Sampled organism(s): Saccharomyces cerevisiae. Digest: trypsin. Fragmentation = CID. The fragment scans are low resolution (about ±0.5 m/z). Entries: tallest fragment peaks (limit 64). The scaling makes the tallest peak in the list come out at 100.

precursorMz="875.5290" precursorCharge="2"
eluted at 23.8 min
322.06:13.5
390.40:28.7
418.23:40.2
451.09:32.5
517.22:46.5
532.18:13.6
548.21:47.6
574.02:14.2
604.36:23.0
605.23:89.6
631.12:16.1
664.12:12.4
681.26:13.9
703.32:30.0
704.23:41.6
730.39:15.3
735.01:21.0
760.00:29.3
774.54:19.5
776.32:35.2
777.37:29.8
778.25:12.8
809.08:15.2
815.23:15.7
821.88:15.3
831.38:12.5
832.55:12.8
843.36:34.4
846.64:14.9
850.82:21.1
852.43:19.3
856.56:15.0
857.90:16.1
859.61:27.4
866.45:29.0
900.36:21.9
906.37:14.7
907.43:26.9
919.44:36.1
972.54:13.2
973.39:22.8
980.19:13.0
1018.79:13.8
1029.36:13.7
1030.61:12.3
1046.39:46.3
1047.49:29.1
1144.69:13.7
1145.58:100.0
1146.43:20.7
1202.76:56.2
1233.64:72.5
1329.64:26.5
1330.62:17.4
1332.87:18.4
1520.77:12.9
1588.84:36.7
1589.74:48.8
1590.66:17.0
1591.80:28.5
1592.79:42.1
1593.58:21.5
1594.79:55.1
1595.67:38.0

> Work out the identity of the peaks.
y1 at 451.09; y2 at 548.21; y3 at 605.23; y4 at 704.23; y5 at 832.55; y6 at 919.44; y7 at 1047.49; y8 at 1233.64; b1 at 418.23; b2 at 517.22; b3 at 703.32; b4 at 831.38; b6 at 1046.39; b7 at 1145.58; b5-H2O at 900.36; precursor-H2O 2+ at 866.45; b7 isotope at 1146.43

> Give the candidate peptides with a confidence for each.
- [+304.2054]-LVWQSQVGPK[+304.2054]: secure

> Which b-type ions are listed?
b1, b2, b3, b4, b6 and b7.

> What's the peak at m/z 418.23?
m/z 418.23 represents b1, namely the first residue (L), charge 1+.